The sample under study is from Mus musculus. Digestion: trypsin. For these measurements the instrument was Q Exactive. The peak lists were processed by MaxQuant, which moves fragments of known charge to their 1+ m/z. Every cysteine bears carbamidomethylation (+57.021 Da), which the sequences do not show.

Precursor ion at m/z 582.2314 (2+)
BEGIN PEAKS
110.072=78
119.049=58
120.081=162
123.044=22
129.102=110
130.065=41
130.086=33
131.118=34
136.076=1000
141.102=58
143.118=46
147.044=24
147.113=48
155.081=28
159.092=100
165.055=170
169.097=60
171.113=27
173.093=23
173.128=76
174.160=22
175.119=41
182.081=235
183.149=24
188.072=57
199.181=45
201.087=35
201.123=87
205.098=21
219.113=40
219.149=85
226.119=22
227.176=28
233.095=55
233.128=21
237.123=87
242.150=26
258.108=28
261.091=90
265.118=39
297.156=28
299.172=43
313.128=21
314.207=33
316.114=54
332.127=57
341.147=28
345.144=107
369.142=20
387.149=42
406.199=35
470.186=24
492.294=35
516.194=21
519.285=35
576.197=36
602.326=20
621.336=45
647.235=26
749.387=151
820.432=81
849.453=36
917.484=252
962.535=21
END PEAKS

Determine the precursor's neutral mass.
M = (m/z − 1.00728) × 2 = 1162.448 Da.

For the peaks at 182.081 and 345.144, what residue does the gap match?
The residue matching the gap of 163.063 is tyrosine (Y), residue mass 163.063.

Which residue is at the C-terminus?
Y (tyrosine).

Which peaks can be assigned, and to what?
immonium Y (136.08), y1 (182.08), a2 (233.10), internal DAA (258.11), b2 (261.09), internal AED (316.11), b3 (332.13), y2 (345.14), internal AEDA (387.15), b5 (576.20), b6 (647.24)

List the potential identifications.
MEAEDAATYY
Certainty: 99%

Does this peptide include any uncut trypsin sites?
None were missed.